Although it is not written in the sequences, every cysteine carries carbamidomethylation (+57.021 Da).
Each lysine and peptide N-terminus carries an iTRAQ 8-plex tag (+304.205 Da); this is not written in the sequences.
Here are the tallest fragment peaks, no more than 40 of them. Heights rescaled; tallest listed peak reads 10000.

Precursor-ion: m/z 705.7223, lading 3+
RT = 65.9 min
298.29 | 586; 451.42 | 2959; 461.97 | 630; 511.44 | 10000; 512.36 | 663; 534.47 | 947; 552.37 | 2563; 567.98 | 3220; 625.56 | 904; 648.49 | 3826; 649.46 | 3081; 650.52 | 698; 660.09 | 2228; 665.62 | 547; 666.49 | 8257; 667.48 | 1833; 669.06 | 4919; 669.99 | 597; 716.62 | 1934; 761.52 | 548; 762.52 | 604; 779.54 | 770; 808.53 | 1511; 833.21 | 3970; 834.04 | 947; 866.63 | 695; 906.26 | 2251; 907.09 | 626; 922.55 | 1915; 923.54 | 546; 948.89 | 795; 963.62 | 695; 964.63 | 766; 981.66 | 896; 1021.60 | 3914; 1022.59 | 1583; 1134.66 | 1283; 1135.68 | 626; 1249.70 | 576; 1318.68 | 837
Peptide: NM(ox)ELNVLDSLNTK
Confidence in the match: almost certain
Mods: oxidation on M2
Calculated monoisotopic mass: 2114.1503 Da
Error: -2.5 ppm
Intensity explained: 86%
Protein: AP-3 complex subunit delta-1 (Ap3d1, F7F0K5)
Fragment matches: 451.42 = y1; 461.97 = b5^2; 511.44 = b6^2; 534.47 = y2-H2O; 552.37 = y2; 567.98 = b7^2; 625.56 = b8^2; 648.49 = y3-H2O; 660.09 = b9-H2O^2; 666.49 = y3; 667.48 = y3 iso1; 669.06 = b9^2; 716.62 = b10-H2O^2; 761.52 = y4-H2O; 762.52 = y4-NH3; 779.54 = y4; 808.53 = b4; 833.21 = b12^2; 866.63 = y5; 922.55 = b5; 923.54 = b5 iso1; 963.62 = y6-H2O; 964.63 = y6-NH3; 981.66 = y6; 1021.60 = b6; 1022.59 = b6 iso1; 1134.66 = b7; 1135.68 = b7 iso1; 1249.70 = b8; 1318.68 = b9-H2O

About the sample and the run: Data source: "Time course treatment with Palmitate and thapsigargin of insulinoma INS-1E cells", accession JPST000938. Derived from Rattus rattus. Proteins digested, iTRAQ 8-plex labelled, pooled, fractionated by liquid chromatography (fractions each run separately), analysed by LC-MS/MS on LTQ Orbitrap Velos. Recorded for this sample: material: INS-1E insulinoma cells; strain: INS-1E. Digestion enzyme: trypsin. Setup: LTQ Orbitrap Velos, CID. Fragment tolerance: 0.5 m/z.